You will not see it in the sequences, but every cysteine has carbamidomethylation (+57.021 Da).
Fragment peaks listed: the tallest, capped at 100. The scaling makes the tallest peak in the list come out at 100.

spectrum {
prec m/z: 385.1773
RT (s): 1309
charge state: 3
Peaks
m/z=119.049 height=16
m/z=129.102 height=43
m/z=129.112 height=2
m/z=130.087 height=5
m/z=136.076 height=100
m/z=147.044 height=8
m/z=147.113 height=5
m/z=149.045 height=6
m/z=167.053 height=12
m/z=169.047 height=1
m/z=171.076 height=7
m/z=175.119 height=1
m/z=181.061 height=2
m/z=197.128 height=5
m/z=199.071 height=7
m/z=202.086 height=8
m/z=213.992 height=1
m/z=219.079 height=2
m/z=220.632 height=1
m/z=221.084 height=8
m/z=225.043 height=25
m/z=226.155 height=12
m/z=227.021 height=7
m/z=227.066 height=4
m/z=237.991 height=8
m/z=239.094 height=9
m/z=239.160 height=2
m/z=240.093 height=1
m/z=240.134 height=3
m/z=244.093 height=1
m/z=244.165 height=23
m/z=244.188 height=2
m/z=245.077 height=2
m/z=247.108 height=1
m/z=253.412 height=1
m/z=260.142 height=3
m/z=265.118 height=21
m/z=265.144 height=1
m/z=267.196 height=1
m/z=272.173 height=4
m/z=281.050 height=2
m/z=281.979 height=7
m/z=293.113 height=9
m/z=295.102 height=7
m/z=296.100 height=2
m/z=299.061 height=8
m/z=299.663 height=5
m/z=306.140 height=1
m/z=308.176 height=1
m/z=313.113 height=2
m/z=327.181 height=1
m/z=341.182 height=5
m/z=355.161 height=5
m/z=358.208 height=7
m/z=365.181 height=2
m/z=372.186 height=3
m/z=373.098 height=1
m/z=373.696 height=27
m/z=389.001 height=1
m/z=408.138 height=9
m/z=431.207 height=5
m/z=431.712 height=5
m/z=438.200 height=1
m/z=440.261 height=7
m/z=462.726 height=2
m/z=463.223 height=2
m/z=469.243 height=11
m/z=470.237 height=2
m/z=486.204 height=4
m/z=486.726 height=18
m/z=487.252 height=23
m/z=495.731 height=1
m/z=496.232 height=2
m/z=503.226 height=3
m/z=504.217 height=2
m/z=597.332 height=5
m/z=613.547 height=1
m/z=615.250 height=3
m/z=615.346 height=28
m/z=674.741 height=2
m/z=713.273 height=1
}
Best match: YEDMKENPK
Chance of being right: 99%
Matched intensity: 64%
Cleavages seen: 8 of 8
Order not fixed by the main ion series: none
Labelled peaks: {"136.076": "immonium Y", "129.102": "y1-H2O", "615.346": "y5", "373.696": "y6++", "487.252": "y4", "244.165": "y2", "265.118": "a2", "486.726": "y8-H2O++", "226.155": "y2-H2O", "469.243": "y4-H2O", "293.113": "b2", "408.138": "b3", "358.208": "y3", "341.182": "y3-NH3", "147.113": "y1", "299.663": "y5-NH3++", "431.712": "y7++ isotope", "130.087": "y1-NH3", "431.207": "y7++", "597.332": "y5-H2O", "227.066": "internal-ED-H2O", "260.142": "internal-MK", "372.186": "internal-KEN", "503.226": "internal-MKEN", "245.077": "internal-ED", "365.181": "y6-NH3++", "496.232": "y8++ isotope", "495.731": "y8++", "308.176": "y5++", "244.093": "internal-EN"}

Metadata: Origin (species): Homo sapiens. The fragmentation method was HCD.